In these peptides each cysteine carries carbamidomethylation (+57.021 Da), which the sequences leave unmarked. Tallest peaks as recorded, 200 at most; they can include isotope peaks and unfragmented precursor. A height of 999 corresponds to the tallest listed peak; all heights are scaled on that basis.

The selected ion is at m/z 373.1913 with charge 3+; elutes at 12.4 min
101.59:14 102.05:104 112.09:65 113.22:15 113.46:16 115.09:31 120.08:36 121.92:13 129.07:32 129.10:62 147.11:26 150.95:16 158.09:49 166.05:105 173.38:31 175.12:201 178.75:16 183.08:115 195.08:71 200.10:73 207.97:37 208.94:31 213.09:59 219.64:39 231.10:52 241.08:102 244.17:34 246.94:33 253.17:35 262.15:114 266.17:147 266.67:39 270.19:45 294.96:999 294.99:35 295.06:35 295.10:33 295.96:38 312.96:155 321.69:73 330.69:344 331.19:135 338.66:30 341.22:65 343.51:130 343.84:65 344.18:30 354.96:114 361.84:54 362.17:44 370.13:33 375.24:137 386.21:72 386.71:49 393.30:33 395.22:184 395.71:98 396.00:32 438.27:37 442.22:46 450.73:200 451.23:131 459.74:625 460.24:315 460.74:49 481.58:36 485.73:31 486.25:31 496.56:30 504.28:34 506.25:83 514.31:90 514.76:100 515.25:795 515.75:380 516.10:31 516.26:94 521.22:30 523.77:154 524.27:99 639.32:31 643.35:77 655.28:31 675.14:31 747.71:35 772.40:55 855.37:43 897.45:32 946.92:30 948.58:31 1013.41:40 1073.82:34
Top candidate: AQEEERLSR [99%]
Elemental formula: C44H76N16O18
Theoretical neutral mass: 1116.5523 Da
Precursor error: -0.2 ppm
Precursor neutral mass: 1116.552 Da
Fragment annotation:
ion	m/z
y8-NH3++	515.25
y7++	459.74
y8-NH3++ M+1	515.75
y5++	330.69
y7++ M+1	460.24
y1+	175.12
y7-H2O++	450.73
y6++	395.22
y8++	523.77
y4++	266.17
y3+	375.24
y5++ M+1	331.19
y7-H2O++ M+1	451.23
b2-NH3+	183.08
y2+	262.15
immonium E	102.05
y8-H2O++	514.76
y8++ M+1	524.27
y6++ M+1	395.71
y8-NH3++ M+2	516.26
y4-NH3+	514.31
y5-NH3+	643.35
y5-H2O++	321.69
b2+	200.10
y6-H2O++	386.21
immonium R-NH3	112.09
y6-NH3+	772.40
y7++ M+2	460.74
y1-NH3+	158.09
internal RL	270.19
y4++ M+1	266.67

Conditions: Conditions of this sample: run type: standard. The spectra were recorded with HCD fragmentation. No biological sample was used; the peptides were synthesised.